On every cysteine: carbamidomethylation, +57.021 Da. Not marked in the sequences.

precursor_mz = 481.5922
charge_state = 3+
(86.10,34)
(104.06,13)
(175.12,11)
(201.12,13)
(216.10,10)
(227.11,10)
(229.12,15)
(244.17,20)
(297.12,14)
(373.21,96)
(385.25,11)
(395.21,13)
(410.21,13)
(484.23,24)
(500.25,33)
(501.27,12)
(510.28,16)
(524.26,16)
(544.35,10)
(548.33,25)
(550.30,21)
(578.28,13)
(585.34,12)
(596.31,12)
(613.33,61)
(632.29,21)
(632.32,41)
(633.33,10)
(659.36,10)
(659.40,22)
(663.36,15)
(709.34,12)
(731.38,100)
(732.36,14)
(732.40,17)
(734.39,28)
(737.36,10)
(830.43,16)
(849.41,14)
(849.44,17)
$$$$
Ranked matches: {"VSQGQLVVMQPEK": 0.99}
Modifications: none
Chemical formula: C62H107N17O20S
Monoisotopic mass: 1441.7599 Da
Error: -3.6 ppm
Explained intensity: 48%
Source protein: Protein disulfide-isomerase A4 (PDIA4, P13667)
Organism: Homo sapiens
Measured neutral mass: 1441.755 Da
Marked peaks:
y3	373.21
y4	501.27
y5	632.32
y6	731.38
y7	830.43
b5	500.25
b6	613.33
b6-NH3	596.31
internal SQ	216.10
imm(L/I)	86.10

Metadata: Source species: Homo sapiens. Deep one-shot shotgun proteome profiling of an adult human dermal fibroblast cell line using a two-meter monolithic silica C18 capillary column without prefractionation. Triplicate measurements were merged to build a customised protein database for a project on iPS cells. Peptides were produced with trypsin as the protease. MS instrument: TripleTOF 5600.